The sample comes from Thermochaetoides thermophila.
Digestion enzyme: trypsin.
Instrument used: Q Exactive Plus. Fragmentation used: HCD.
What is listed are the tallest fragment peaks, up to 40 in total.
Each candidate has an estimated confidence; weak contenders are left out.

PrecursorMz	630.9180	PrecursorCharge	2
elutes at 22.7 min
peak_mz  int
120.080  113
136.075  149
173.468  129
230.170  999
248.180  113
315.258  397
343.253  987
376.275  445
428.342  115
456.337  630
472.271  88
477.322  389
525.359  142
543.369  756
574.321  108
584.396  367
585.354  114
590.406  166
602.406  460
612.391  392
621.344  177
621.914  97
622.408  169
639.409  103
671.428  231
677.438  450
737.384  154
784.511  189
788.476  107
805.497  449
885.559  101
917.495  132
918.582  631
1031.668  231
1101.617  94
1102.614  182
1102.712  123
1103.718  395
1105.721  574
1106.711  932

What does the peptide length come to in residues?
The peptide is 7 residues long.

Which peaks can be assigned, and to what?
- y1 +K[TMT6plex], 376.275
- y2 +T, 477.322
- y3 +I, 590.406
- y4 +S, 677.438
- y5 +Q, 805.497
- y6 +I, 918.582
- b1 +[TMT6plex]-L, 343.253
- b2 +I, 456.337
- b3 +Q, 584.396
- b4 +S, 671.428
- b5 +I, 784.511
- b6 +T, 885.559
- y5-NH3, 788.476
- a1, 315.258
- a2, 428.342
- parent-H2O 2+, 621.914
- parent-NH3 2+, 622.408
- tag ion, 230.170

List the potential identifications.
[TMT6plex]-LIQSITK[TMT6plex] (firm)

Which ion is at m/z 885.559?
The signal at m/z 885.559 corresponds to b6, namely the first 6 residues (LIQSIT), charge 1+.

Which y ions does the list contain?
y1, y2, y3, y4, y5 and y6.

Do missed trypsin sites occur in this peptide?
Count: 0.